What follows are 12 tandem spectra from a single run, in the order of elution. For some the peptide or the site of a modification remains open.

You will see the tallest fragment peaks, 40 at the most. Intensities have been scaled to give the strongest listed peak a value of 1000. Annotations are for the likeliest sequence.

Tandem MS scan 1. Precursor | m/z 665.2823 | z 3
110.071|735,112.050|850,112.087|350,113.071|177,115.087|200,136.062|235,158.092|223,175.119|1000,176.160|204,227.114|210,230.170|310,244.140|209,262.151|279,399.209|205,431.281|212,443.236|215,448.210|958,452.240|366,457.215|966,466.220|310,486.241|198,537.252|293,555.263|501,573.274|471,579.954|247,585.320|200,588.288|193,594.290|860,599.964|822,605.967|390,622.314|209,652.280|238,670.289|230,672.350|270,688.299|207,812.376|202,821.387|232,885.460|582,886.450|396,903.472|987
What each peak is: 175.119: y1; 262.151: y2; 399.209: y3; 486.241: y4; 903.472: b6; 452.240: b6^2; 158.092: y1-NH3; 244.140: y2-H2O; 555.263: y5-H3PO4; 670.289: y6-H3PO4; 585.320: b3-NH3; 672.350: b4-NH3; 885.460: b6-H2O; 886.450: b6-NH3; 443.236: b6-H2O^2; 622.314: b9-H3PO4^2; 110.071: Imm-H; 112.087: Imm-R-NH3; 230.170: cleaved tag
Ranked matches:
1) (tmt)-SRESVDS(ph)RDS(ph)SHSR [0.25]
2) (tmt)-SRES(ph)VDS(ph)RDSSHSR [0.20]
3) (tmt)-SRES(ph)VDSRDS(ph)SHSR [0.15]
4) (tmt)-S(ph)RESVDS(ph)RDSSHSR [0.15]
5) something unlisted [0.25]

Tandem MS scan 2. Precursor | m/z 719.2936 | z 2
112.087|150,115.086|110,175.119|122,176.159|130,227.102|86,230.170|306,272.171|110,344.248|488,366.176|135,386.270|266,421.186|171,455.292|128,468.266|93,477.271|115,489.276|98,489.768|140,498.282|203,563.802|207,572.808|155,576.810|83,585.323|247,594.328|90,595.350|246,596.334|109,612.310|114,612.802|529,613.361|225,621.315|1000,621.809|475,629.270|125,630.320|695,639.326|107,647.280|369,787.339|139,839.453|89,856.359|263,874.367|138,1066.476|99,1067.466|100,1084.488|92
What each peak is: 421.186: y3; 647.280: y5; 386.270: b1; 629.270: y5-H2O; 787.339: y7-H3PO4; 455.292: b2-H3PO4; 112.087: Imm-R-NH3; 230.170: cleaved tag
Ranked matches:
1) (tmt)-RS(ph)AS(ph)PERMD [0.90]
Modifications: a TMT 6/10/11-plex tag on the N-terminus, phosphorylation on S2 and phosphorylation on S4
Elemental formula: C48[13C]4H91N16[15N]O24P2S
Mass error: +0.2 ppm

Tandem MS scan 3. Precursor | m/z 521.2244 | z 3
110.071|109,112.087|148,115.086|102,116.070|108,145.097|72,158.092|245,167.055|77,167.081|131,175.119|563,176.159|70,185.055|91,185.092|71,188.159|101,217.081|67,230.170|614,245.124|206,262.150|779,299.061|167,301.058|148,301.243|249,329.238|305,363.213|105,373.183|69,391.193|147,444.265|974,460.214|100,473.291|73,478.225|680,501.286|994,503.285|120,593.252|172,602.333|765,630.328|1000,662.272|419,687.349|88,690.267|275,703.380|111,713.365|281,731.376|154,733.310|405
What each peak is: 175.119: y1; 262.150: y2; 391.193: y3; 478.225: y4; 593.252: y5; 329.238: b1; 444.265: b2; 501.286: b3; 630.328: b4; 731.376: b5; 158.092: y1-NH3; 245.124: y2-NH3; 373.183: y3-H2O; 460.214: y4-H2O; 662.272: y6-H3PO4; 733.310: y7-H3PO4; 713.365: b5-H2O; 301.243: a1; 473.291: a3; 602.333: a4; 703.380: a5; 217.081: internal SE; 112.087: Imm-R-NH3; 230.170: cleaved tag
Ranked matches:
1) (tmt)-VDGETAS(ph)DSESR [0.99]
Modifications: a TMT 6/10/11-plex tag on the N-terminus and phosphorylation on S7
Elemental formula: C55[13C]4H98N16[15N]O30P
Mass error: +0.4 ppm

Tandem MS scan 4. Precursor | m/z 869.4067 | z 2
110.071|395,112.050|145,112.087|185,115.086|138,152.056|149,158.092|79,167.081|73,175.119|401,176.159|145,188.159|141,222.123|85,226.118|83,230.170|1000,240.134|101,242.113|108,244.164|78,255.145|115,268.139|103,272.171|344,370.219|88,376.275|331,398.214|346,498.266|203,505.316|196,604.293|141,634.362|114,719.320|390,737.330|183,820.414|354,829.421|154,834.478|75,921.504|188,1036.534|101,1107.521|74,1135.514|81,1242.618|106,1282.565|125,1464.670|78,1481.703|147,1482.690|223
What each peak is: 376.275: y1; 505.316: y2; 634.362: y3; 834.478: y5; 921.504: y6; 1036.534: y7; 242.113: b2; 398.214: b3; 1242.618: y9-H3PO4; 604.293: b5-H3PO4; 719.320: b6-H3PO4; 1135.514: b10-H3PO4; 370.219: a3; 820.414: prec-H3PO4^2; 110.071: Imm-H; 112.087: Imm-R-NH3; 230.170: cleaved tag
Ranked matches:
1) (ac)-AQRHS(ph)DSSLEEK(tmt) [0.95]
Modifications: acetylation on the N-terminus, phosphorylation on S5 and a TMT 6/10/11-plex tag on K12
Elemental formula: C65[13C]4H114N20[15N]O29P
Mass error: +3.2 ppm

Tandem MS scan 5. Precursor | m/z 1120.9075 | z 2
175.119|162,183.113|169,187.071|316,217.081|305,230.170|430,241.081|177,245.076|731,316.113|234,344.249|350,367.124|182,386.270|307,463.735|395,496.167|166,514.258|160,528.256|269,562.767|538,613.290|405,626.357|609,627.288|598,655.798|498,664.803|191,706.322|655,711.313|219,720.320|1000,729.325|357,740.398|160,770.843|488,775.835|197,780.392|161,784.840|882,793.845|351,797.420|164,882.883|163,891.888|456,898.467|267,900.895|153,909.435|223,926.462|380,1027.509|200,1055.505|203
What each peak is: 386.270: b1; 245.076: y2-H2O; 626.357: b5-H3PO4; 706.322: b5-H2O; 740.398: b7-H3PO4; 797.420: b8-H3PO4; 926.462: b9-H3PO4; 463.735: b9-H3PO4^2; 1055.505: b10-H3PO4; 528.256: b10-H3PO4^2; 316.113: internal GEE; 230.170: cleaved tag
Ranked matches:
1) (tmt)-RGGGS(ph)GGGEES(ph)EGEEVDED [0.90]
Modifications: a TMT 6/10/11-plex tag on the N-terminus, phosphorylation on S5 and phosphorylation on S11
Elemental formula: C77[13C]4H128N23[15N]O46P2
Mass error: +0.5 ppm

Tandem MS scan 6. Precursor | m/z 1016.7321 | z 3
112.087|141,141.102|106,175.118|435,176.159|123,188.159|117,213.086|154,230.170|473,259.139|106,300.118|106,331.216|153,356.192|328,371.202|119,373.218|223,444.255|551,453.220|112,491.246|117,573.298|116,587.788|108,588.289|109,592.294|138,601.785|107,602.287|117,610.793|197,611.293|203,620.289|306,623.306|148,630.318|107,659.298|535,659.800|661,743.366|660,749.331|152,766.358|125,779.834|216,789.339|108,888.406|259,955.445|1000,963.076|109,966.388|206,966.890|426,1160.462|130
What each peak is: 175.118: y1; 373.218: y3; 444.255: y4; 573.298: y5; 331.216: b1; 491.246: b2; 620.289: b3; 749.331: b4; 453.220: b5^2; 601.785: b8^2; 659.298: b9^2; 259.139: y2-NH3; 356.192: y3-NH3; 743.366: y7-CH4SO; 955.445: y9-CH4SO; 888.406: b5-NH3; 779.834: b12-H3PO4^2; 966.388: b15-H3PO4^2; 592.294: a3; 213.086: internal DP; 300.118: internal PDS; 112.087: Imm-R-NH3; 230.170: cleaved tag; 602.287: b8^2 isotope; 659.800: b9^2 isotope; 966.890: b15-H3PO4^2 isotope
Ranked matches:
1) (tmt)-TC(cam)EERPAEDGS(ph)DEEDPDSM(ox)EAPTR [0.98]
Modifications: a TMT 6/10/11-plex tag on the N-terminus, carbamidomethylation on C2, phosphorylation on S11 and oxidation on M19
Elemental formula: C113[13C]4H184N32[15N]O56PS2
Mass error: -3.4 ppm

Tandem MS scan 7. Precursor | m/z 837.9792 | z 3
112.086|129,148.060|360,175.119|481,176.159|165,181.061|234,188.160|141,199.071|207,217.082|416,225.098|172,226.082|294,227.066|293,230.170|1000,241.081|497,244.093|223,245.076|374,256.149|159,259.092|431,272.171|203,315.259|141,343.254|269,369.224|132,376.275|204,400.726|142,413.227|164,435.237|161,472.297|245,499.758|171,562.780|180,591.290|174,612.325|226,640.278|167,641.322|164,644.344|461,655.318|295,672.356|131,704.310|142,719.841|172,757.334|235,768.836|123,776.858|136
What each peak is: 148.060: y1; 343.254: b1; 472.297: b2; 644.344: b4; 400.726: b5^2; 259.092: y2-H2O; 435.237: b6-H3PO4^2; 499.758: b7-H3PO4^2; 640.278: b10-H3PO4^2; 704.310: b11-H3PO4^2; 768.836: b12-H3PO4^2; 315.259: a1; 112.086: Imm-R-NH3; 230.170: cleaved tag
Ranked matches:
1) (tmt)-LEGDRS(ph)EGS(ph)GQENENEDEE [0.99]
Modifications: a TMT 6/10/11-plex tag on the N-terminus, phosphorylation on S6 and phosphorylation on S9
Elemental formula: C88[13C]4H145N26[15N]O51P2
Mass error: -0.2 ppm

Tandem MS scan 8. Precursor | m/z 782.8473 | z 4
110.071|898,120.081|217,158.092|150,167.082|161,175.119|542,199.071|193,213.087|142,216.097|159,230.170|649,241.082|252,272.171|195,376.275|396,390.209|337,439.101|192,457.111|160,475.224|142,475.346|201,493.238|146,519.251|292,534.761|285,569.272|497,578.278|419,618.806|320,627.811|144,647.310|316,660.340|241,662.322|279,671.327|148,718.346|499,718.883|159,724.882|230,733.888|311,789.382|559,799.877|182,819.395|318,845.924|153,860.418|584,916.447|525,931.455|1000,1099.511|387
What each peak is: 175.119: y1; 390.209: y3; 519.251: y4; 647.310: y5; 718.346: y6; 819.395: y7; 916.447: y8; 660.340: b4; 789.382: b5; 860.418: b6; 931.455: b7; 534.761: b8^2; 578.278: b9^2; 627.811: b10^2; 671.327: b11^2; 799.877: b13^2; 158.092: y1-NH3; 493.238: y9-H3PO4^2; 1099.511: y10-H3PO4; 569.272: b9-H2O^2; 618.806: b10-H2O^2; 662.322: b11-H2O^2; 216.097: internal SQ; 110.071: Imm-H; 230.170: cleaved tag
Ranked matches:
1) (tmt)-AETEEAAHSVSQEM(ox)SVNS(ph)PTAQESQR [0.99]
Modifications: a TMT 6/10/11-plex tag on the N-terminus, oxidation on M14 and phosphorylation on S18
Elemental formula: C119[13C]4H200N36[15N]O54PS
Mass error: -0.1 ppm

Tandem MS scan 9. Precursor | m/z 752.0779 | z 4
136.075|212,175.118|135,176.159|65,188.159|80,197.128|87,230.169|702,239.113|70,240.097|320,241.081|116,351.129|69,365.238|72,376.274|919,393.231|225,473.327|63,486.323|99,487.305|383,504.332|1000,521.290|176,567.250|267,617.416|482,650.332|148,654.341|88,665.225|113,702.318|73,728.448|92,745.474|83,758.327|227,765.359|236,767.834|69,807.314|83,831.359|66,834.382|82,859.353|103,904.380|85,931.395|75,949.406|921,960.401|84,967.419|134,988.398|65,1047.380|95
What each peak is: 376.274: y1; 504.332: y2; 617.416: y3; 745.474: y4; 393.231: b1; 521.290: b2; 650.332: b3; 765.359: b4; 1047.380: b6; 486.323: y2-H2O; 487.305: y2-NH3; 728.448: y4-NH3; 834.382: b5-H3PO4; 949.406: b6-H3PO4; 807.314: b11-H3PO4^2; 365.238: a1; 665.225: internal PERS(ph)D; 136.075: Imm-Y; 230.169: cleaved tag
Ranked matches:
1) (tmt)-YQEDS(ph)DPERS(ph)DYEEQQLQK(tmt) [0.85]
2) (tmt)-YQEDS(ph)DPERSDY(ph)EEQQLQK(tmt) [0.10]
3) (tmt)-YQEDSDPERS(ph)DY(ph)EEQQLQK(tmt) [0.05]
Modifications: a TMT 6/10/11-plex tag on the N-terminus, phosphorylation on S5, phosphorylation on S10 and a TMT 6/10/11-plex tag on K19
Elemental formula: C115[13C]8H189N29[15N]2O52P2
Mass error: +1.4 ppm

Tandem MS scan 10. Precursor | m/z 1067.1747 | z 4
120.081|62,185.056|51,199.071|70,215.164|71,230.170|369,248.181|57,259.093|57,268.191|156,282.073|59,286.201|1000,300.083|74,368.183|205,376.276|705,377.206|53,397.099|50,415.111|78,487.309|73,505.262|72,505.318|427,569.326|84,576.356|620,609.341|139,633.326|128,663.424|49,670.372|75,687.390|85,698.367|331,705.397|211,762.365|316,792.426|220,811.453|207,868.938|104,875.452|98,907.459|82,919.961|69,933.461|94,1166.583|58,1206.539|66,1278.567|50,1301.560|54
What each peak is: 376.276: y1; 505.318: y2; 576.356: y3; 705.397: y4; 792.426: y5; 907.459: y6; 377.206: b1; 505.262: b3; 633.326: b4; 762.365: b5; 875.452: b6; 487.309: y2-H2O; 687.390: y4-H2O; 1206.539: y9-H3PO4; 569.326: b4-CH4SO; 698.367: b5-CH4SO; 811.453: b6-CH4SO; 1166.583: b9-CH4SO; 259.093: internal EE; 120.081: Imm-F; 230.170: cleaved tag
Ranked matches:
1) (tmt)-M(ox)AGQEIPEEGREVEEFS(ph)EDDDEDDS(ph)DDSEAEK(tmt) [0.90]
Modifications: a TMT 6/10/11-plex tag on the N-terminus, oxidation on M1, phosphorylation on S17, phosphorylation on S25 and a TMT 6/10/11-plex tag on K32
Elemental formula: C160[13C]8H257N39[15N]2O82P2S
Mass error: +2.1 ppm

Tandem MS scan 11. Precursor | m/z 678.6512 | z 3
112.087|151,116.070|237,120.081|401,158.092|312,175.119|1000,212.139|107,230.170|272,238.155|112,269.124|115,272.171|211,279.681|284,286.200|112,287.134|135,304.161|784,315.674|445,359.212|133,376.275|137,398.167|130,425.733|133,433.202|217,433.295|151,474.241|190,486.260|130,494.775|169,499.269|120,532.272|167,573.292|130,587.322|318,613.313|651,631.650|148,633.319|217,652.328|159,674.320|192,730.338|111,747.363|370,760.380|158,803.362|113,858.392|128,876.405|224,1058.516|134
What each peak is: 175.119: y1; 304.161: y2; 433.202: y3; 532.272: y4; 633.319: y5; 747.363: y6; 876.405: y7; 359.212: b1; 315.674: b3^2; 158.092: y1-NH3; 287.134: y2-NH3; 730.338: y6-NH3; 858.392: y7-H2O; 1058.516: y9-H3PO4; 613.313: b3-NH3; 760.380: b4-NH3; 474.241: b6-H3PO4^2; 652.328: b9-H3PO4^2; 112.087: Imm-R-NH3; 120.081: Imm-F; 230.170: cleaved tag
Ranked matches:
1) (tmt)-ERDFTS(ph)LENTVEER [0.80]
2) (tmt)-ERDFT(ph)SLENTVEER [0.15]

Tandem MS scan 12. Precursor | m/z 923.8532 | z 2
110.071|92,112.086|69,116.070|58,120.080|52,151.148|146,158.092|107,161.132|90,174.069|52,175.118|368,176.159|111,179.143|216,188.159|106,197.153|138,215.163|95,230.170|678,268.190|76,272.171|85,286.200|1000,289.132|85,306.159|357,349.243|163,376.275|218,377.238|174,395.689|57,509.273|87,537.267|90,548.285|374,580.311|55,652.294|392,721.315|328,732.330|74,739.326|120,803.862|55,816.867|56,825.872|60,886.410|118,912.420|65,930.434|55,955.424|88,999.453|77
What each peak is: 175.118: y1; 306.159: y2; 548.285: y4; 377.238: b1; 537.267: b2; 652.294: b3; 158.092: y1-NH3; 289.132: y2-NH3; 732.330: y6-H3PO4; 930.434: y8-H3PO4; 721.315: b4-H3PO4; 349.243: a1; 509.273: a2; 112.086: Imm-R-NH3; 120.080: Imm-F; 230.170: cleaved tag
Ranked matches:
1) (tmt)-FC(cam)DS(ph)PTS(ph)DLEMR [0.60]
2) (tmt)-FC(cam)DSPT(ph)S(ph)DLEMR [0.30]
3) (tmt)-FC(cam)DS(ph)PT(ph)SDLEMR [0.10]

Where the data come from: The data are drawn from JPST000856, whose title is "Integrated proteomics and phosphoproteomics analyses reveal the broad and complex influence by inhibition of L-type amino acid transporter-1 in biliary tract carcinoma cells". The sample material stems from Homo sapiens. The sample: strain: KKU-100; material: biliary tract cancer cells; extract: IMAC phosphopeptide enrichment. The proteins underwent trypsin digestion. Note that the instrument was Q Exactive.